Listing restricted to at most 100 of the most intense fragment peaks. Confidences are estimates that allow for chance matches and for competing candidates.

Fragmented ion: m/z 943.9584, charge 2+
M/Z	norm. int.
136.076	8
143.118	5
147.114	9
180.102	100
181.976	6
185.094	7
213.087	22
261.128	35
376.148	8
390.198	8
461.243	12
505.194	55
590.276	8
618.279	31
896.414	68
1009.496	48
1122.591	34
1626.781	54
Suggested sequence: LM(+15.99)PDYEILGNTYANEK, probability 90%
Molecular formula: C83H127N19O29S | Error: +13.5 ppm | Bonds covered: 7 of 15 | Precursor neutral mass: 1885.902 Da
Labelled peaks: y1 = 147.114 | y3 = 390.198 | y4 = 461.243 | y8 = 896.414 | y9 = 1009.496 | y10 = 1122.591 | y14 = 1626.781 | b2 = 261.128 | int PD-CO = 185.094 | int PD = 213.087 | int PDYE = 505.194 | int PDYEI = 618.279 | imm Y = 136.076

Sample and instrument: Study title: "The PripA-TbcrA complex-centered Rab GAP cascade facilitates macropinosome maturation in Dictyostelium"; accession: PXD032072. Material from Dictyostelium discoideum was analysed. Enzyme used for proteolysis: trypsin. Recorded with HCD fragmentation (instrument: Q Exactive).